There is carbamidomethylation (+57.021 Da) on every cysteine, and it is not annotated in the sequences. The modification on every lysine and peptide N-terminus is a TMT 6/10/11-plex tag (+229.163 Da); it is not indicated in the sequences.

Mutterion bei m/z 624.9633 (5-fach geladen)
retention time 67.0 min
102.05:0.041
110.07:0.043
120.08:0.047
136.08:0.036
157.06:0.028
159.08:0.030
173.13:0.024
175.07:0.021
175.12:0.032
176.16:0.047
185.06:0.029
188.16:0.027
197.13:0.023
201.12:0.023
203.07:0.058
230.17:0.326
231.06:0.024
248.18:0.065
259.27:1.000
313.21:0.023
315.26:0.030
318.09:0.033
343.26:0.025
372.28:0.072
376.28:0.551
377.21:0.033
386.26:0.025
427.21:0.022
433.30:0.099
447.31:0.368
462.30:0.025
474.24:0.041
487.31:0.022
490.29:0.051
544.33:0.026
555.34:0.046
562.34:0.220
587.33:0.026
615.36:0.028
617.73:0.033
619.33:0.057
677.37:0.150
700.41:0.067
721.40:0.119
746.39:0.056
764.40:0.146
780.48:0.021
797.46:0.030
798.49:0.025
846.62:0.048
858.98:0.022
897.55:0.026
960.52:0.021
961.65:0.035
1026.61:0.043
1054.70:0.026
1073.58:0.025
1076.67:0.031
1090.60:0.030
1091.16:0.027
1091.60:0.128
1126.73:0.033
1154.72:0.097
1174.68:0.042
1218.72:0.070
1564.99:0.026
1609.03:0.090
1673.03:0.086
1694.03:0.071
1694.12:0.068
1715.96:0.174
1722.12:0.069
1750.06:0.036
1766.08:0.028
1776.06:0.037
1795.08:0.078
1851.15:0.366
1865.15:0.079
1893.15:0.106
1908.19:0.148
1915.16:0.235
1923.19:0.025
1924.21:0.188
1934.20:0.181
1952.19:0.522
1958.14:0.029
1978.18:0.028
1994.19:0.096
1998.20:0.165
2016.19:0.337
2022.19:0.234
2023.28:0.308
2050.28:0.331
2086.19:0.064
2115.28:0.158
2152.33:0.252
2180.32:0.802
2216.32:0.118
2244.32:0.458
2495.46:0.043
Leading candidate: M[+15.9949]IEIEKPKIETVEISDDAK
Match probability: 0.99
Molecular formula: C127[13C]16H242N26[15N]4O43S | Intensity explained: 47% | Bonds covered: 14 of 18 | Source protein: DNA-directed RNA polymerase subunit alpha (rpoA, P20429) | Protein positions: 1-19 | Species: Bacillus subtilis | Residues whose order the peaks leave open: I4-K6, P7-K8, I9-E10
Labelled peaks: y1 (376.28) | y2 (447.31) | y3 (562.34) | y4 (677.37) | y5 (764.40) | b1 (377.21) | b2 (490.29) | b3 (619.33) | b6 (1218.72) | b8 (1673.03) | b10 (1915.16) | b11 (2016.19) | b12 (2115.28) | b13 (2244.32) | y3-H2O (544.33) | y5-H2O (746.39) | b3-CH4SO (555.34) | b6-CH4SO (1154.72) | b8-CH4SO (1609.03) | b9-CH4SO (1722.12) | b10-CH4SO (1851.15) | b11-H2O (1998.20) | b13-CH4SO (2180.32) | b16-CH4SO (2495.46) | a2 (462.30) | a13 (2216.32) | int SDD (318.09) | imm(E) (102.05) | intact tag (230.17)
Likely co-fragmented peptide: EDILPYLRPDGK/3 at m/z 625.36, with y2 (433.30) | b2 (474.24) | b3 (587.33) | b4 (700.41) | b5 (797.46) | b6 (960.52) | y8 (1174.68)

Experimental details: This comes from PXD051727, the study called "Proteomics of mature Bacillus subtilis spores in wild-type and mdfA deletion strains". Organism(s): Bacillus subtilis PY79. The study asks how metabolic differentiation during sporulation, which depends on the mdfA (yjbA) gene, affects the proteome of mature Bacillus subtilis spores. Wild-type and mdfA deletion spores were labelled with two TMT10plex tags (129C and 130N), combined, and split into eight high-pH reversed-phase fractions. Digestion protease: trypsin. Instrument: Orbitrap Fusion.